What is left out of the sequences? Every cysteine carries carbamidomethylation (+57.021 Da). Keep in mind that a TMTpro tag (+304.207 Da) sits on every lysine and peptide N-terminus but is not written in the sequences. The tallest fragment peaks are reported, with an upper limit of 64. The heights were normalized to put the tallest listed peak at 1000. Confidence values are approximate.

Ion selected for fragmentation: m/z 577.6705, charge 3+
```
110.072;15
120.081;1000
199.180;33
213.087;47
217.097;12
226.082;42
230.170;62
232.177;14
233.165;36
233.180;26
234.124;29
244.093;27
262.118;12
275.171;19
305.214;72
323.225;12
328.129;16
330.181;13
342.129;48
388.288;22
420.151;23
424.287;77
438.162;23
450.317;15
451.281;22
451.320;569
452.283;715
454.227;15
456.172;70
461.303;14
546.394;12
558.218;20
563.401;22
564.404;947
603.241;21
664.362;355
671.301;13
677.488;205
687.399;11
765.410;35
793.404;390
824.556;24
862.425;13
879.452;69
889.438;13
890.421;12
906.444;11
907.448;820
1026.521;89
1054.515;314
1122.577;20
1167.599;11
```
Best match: FPDENFILK (firm, 99%)
Precursor error: -0.2 ppm
Bond coverage: 7 of 8
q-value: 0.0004
Protein match: Peptidyl-prolyl cis-trans isomerase (LOC103049223, A0A9F2WIA8)
Taxon: Python bivittatus
Order taken from the database: P2-D3
Fragment assignments:
- 451.320: y1
- 564.404: y2
- 677.488: y3
- 824.556: y4
- 452.283: b1
- 664.362: b3
- 793.404: b4
- 907.448: b5
- 1054.515: b6
- 1167.599: b7
- 546.394: y2-H2O
- 889.438: b5-H2O
- 890.421: b5-NH3
- 424.287: a1
- 765.410: a4
- 879.452: a5
- 1026.521: a6
- 213.087: internal PD
- 226.082: internal EN-H2O
- 234.124: internal NF-CO
- 244.093: internal EN
- 262.118: internal NF
- 342.129: internal PDE
- 456.172: internal PDEN
- 603.241: internal PDENF
- 120.081: immonium F
- 305.214: cleaved tag

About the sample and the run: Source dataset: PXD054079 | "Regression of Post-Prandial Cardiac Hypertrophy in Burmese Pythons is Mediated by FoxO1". Taxon: Python bivittatus. Sample details: material: heart ventricle tissue; mixed: pooled feeding timepoints (TMT multiplex). The peptides result from digestion with trypsin. Measurements were performed with Q Exactive HF-X as the instrument. Peaks come from MaxQuant's processed lists, in which most multiply charged fragments are given as 1+.